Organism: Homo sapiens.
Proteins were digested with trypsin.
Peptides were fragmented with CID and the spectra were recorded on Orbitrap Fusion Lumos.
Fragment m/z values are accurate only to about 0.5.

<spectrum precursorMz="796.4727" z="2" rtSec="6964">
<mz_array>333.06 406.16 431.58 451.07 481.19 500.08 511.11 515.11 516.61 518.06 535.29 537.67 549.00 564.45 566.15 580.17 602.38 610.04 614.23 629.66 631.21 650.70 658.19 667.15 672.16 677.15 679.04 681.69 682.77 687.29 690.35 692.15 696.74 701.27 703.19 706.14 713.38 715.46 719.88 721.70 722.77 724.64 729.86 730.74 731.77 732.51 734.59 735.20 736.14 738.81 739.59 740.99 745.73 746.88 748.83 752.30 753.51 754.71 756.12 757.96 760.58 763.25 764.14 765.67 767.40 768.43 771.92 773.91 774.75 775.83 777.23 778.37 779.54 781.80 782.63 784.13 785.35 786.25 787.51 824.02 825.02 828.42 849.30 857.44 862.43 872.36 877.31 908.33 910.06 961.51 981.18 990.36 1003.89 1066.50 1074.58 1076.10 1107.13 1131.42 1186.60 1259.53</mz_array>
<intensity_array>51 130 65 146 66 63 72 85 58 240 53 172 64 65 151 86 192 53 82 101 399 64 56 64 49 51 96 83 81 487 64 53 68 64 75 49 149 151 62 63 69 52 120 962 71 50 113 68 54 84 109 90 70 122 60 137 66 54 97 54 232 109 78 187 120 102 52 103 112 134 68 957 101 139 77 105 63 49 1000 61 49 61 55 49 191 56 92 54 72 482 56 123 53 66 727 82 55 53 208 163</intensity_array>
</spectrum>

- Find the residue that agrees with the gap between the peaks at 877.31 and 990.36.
  Peak-to-peak difference 113.05; matches leucine or isoleucine (L/I), residue mass 113.08.

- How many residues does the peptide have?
  Residues: 12.

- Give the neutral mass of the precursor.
  1590.931 Da [(m/z − 1.00728) × 2].

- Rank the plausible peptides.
  (tmtpro)-TPVLFVIGQNSL 0.99

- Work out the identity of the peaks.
  y3+ = 333.06, b1+ = 406.16, y5-H2O+ = 500.08, y5+ = 518.06, b3+ = 602.38, y6-NH3+ = 614.23, y6+ = 631.21, a4+ = 687.29, y7-NH3+ = 713.38, b4+ = 715.46, precursor-H2O++ = 787.51, b5+ = 862.43, y8+ = 877.31, b6+ = 961.51, y9+ = 990.36, b7+ = 1074.58, y11+ = 1186.60, b9+ = 1259.53

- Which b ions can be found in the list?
  b1, b3, b4, b5, b6, b7 and b9.

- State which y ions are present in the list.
  y3, y5, y6, y8, y9 and y11.

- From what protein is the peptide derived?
  KAT8 regulatory NSL complex subunit 3 (KANSL3, Q9P2N6), residues 398 to 409.